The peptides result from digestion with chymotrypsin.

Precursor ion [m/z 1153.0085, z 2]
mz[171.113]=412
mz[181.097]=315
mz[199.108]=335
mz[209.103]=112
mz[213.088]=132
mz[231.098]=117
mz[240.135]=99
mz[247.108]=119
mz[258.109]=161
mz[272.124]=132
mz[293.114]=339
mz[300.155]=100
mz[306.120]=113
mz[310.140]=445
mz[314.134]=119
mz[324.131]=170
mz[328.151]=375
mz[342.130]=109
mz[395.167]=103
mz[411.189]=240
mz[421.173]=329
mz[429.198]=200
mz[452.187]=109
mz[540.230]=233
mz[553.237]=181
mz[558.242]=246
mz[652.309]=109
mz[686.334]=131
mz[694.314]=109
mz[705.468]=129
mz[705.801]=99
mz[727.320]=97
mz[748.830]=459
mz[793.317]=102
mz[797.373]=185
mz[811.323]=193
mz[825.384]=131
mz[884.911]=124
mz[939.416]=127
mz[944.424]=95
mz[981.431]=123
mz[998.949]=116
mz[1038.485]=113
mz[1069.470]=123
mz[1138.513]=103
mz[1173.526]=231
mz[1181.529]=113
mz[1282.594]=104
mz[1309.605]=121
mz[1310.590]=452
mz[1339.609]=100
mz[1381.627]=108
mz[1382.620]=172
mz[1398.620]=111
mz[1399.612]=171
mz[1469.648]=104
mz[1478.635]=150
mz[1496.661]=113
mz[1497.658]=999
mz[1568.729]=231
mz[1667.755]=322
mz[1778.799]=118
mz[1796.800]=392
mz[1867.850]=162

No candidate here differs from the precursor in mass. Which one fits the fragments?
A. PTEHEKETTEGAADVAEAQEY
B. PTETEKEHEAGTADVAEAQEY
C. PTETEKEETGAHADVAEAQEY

C

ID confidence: very strong
Identified fragments: a_2+ = 171.113, b_2-H2O+ = 181.097, b_2+ = 199.108, int(AH) = 209.103, int(TE-H2O) = 213.088, int(TE) = 231.098, int(QE) = 258.109, int(AEA) = 272.124, y_2-H2O+ = 293.114, a_3+ = 300.155, b_3-H2O+ = 310.140, int(HAD) = 324.131, b_3+ = 328.151, int(AHAD) = 395.167, b_4-H2O+ = 411.189, y_3-H2O+ = 421.173, b_4+ = 429.198, b_5-H2O+ = 540.230, b_5+ = 558.242, b_6+ = 686.334, b_14++ = 748.830, b_7-H2O+ = 797.373, b_8+ = 944.424, b_11+ = 1173.526, a_12+ = 1282.594, b_12+ = 1310.590, b_13+ = 1381.627, b_13+ isotope = 1382.620, b_14-H2O+ = 1478.635, b_14+ = 1496.661